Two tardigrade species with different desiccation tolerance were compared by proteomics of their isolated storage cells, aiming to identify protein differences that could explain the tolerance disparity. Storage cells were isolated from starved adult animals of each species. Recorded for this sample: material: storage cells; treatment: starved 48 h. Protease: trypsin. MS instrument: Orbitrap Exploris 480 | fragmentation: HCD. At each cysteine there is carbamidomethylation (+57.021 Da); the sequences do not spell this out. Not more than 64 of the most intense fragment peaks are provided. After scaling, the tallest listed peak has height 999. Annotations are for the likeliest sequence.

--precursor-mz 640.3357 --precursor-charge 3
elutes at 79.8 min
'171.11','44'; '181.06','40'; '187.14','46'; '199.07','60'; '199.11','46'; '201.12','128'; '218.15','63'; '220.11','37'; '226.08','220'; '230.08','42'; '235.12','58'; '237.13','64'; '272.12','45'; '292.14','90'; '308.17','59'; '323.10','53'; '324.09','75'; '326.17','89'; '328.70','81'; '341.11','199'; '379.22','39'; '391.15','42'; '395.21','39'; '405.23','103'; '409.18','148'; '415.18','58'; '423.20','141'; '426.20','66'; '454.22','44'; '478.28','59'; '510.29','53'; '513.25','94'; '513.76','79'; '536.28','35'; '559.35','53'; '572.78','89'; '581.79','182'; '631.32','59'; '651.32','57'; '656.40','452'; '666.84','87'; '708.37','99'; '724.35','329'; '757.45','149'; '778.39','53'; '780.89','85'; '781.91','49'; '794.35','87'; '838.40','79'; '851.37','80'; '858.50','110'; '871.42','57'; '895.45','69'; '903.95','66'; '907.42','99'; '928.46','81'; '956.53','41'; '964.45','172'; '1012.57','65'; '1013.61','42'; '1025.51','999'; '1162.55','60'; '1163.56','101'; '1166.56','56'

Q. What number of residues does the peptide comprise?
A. Its length is 18 residues.

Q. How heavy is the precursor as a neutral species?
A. 1917.985 Da, i.e. (m/z − 1.00728) × 3.

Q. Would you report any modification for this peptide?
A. No.

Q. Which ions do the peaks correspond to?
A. 218.15 y2 +AK; 559.35 y5 +LDL; 656.40 y6 +P; 328.70 y6(2+); 757.45 y7 +T; 379.22 y7(2+); 858.50 y8 +T; 478.28 y9(2+) +P; 1012.57 y10 +G; 405.23 b4; 631.32 b6 +PE; 778.39 b7 +F; 907.42 b8 +E; 454.22 b8(2+); 964.45 b9 +G; 1162.55 b11 +PT; 581.79 b11(2+); 201.12 y2-NH3; 572.78 b11-H2O(2+); 292.14 int. PGH; 326.17 int. PLD; 510.29 int. PTTPL

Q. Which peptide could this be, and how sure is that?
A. LPGHPEFEGPTTPLDLAK (0.99)

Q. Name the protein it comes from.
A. Uncharacterized protein (RvY_16530-1, A0A1D1W563, Ramazzottius varieornatus), residues 291 to 308.

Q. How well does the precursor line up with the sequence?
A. Error in ppm: +0.9 (calculated m/z 640.3352).

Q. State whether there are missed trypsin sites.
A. No missed cleavages.